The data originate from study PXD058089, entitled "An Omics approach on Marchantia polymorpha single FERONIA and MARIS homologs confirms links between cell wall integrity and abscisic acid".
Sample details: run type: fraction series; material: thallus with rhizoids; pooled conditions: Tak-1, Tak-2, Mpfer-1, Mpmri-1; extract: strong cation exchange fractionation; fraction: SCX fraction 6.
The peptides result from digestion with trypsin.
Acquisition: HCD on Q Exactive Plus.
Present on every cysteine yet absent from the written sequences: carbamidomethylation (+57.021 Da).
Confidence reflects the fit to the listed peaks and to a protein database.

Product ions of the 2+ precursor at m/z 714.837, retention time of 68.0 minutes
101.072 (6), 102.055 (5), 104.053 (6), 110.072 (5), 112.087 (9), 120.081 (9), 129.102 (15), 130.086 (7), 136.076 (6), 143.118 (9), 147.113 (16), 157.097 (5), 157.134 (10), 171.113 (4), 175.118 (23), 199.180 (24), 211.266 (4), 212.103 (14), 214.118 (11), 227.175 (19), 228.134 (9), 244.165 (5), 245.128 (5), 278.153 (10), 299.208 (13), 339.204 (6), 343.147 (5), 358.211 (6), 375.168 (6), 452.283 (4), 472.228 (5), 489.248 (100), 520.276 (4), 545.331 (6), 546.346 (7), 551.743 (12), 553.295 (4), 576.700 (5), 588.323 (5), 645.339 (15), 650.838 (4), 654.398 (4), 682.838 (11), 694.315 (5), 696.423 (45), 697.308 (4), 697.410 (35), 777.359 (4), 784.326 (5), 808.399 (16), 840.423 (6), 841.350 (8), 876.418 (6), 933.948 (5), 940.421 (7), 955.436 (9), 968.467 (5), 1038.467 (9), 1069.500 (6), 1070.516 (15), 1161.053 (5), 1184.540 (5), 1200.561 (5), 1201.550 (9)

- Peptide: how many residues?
  It has 13 residues.

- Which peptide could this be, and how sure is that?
  VGGLM[+15.9949]M[+15.9949]YGVPNMK
Certainty: high, 99%

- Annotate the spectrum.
  489.248  y4
147.113  y1
808.399  y7
129.102  a2
645.339  y6
551.743  y9(2+)
214.118  b3
682.838  precursor-64(2+)
278.153  y2
228.134  int. GGL
1038.467  y9-64
955.436  y8
841.350  b8
940.421  b9
130.086  y1-17
136.076  imm. Y
375.168  y3-17
104.053  imm. M
588.323  y5
472.228  y4-17
157.097  b2
784.326  b7
777.359  b8-64

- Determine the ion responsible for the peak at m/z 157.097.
  The ion b2 gives the peak at m/z 157.097; it corresponds to the first 2 residues (VG), charge 1+.

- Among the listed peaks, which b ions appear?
  b2, b3, b7, b8 and b9.

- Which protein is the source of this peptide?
  glutamate synthase (NADH) (Mp_1g25420, A0AAF6AU64), residues 1923 to 1935; the same sequence is also encoded elsewhere (other genes: 1).

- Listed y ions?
  y1, y2, y4, y5, y6, y7, y8 and y9.